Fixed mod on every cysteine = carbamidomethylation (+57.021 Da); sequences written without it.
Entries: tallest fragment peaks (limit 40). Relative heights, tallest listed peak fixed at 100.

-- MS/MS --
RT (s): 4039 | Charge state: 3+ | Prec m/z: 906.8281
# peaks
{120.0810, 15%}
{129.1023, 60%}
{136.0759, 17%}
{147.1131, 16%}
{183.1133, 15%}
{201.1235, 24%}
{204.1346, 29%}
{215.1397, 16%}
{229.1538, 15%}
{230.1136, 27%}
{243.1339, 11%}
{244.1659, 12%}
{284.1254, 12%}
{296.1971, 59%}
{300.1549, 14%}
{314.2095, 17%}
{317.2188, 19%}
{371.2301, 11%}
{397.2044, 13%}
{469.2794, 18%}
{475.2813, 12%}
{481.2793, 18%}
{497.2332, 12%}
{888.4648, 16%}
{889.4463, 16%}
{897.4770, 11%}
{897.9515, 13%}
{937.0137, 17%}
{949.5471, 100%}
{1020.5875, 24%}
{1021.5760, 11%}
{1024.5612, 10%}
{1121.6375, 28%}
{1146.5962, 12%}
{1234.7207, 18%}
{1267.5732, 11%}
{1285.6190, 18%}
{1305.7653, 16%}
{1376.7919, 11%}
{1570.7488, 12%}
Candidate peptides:
1. VTLLSSASSPAEAQAALTAPPSAKPQPK (prob. 90%)
Modified residues: none; Bonds covered: 13 of 27; Precursor neutral mass: 2717.462 Da; Residues whose order the peaks leave open: V1-T2, S5-S9, P10-Q14, P20-K24, P25-Q26
Fragment matches:
129.10 y1-H2O
147.11 y1
183.11 b2-H2O
201.12 b2
215.14 int. TL
244.17 y2
296.20 b3-H2O
314.21 b3
469.28 y4
475.28 y9 2+
481.28 int. PPSAK
497.23 int. PAEAQ
937.01 y19 2+
949.55 y9
1020.59 y10
1121.64 y11
1146.60 y24 2+
1234.72 y12
1305.77 y13
1376.79 y14

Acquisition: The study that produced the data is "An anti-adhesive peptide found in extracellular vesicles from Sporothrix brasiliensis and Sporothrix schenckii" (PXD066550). In terms of species, the sample is from Sporothrix sp. Digest: trypsin. The instrument was Orbitrap Exploris 480, and the fragmentation method was HCD.